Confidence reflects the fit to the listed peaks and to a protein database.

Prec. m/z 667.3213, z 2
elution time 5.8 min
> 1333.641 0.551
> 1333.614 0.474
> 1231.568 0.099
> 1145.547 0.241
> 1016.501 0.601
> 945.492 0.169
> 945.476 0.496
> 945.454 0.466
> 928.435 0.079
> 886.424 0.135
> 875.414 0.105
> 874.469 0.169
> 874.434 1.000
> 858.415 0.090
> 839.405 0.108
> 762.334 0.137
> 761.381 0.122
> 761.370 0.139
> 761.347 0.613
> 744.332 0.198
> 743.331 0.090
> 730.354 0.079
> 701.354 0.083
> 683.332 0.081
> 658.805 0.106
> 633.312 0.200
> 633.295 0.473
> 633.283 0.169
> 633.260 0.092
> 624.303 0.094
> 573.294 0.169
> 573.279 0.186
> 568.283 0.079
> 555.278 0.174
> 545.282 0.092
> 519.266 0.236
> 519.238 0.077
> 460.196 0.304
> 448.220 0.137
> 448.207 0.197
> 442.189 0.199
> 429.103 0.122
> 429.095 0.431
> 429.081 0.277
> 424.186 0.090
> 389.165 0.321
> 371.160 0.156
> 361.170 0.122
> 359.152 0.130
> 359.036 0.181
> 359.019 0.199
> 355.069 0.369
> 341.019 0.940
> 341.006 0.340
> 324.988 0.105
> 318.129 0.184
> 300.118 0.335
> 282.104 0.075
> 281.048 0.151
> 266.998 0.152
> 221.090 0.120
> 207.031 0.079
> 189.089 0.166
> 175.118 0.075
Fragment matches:
y1	175.12
b2	189.09
b3-H2O	300.12
b3	318.13
a4	361.17
b4-H2O	371.16
b4	389.17
b5-H2O	442.19
y4	448.22
b5	460.20
b6-H2O	555.28
y11++	573.28
b6	573.29
y6	633.30
p-NH3++	658.81
b7-H2O	683.33
b7	701.35
y7-H2O	743.33
y7-NH3	744.33
y7	761.35
y8	874.43
b9	886.42
y9-NH3	928.44
y9	945.48
y10	1016.50
y11	1145.55
Proposed peptide: TSEAALQNASADR (prob. 0.99)
PTMs: none; Molecular formula: C52H88N18O23; Calculated mass: 1332.6270 Da; Error: +0.8 ppm; Intensity explained: 47%; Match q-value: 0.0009; Order not shown by the fragments: T1-S2, N8-A9, S10-D12

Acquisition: The biological material was derived from Pseudomonas syringae. Secretome of Pseudomonas syringae pv. actinidiae biovar 3 was compared after 24 h in hrp-inducing minimal medium with or without kiwifruit or tomato leaf extract. The study asks how plant signals and temperature affect type III secretion and protein secretion. The protein sample was treated with trypsin for digestion. The peptides were measured on TripleTOF 5600.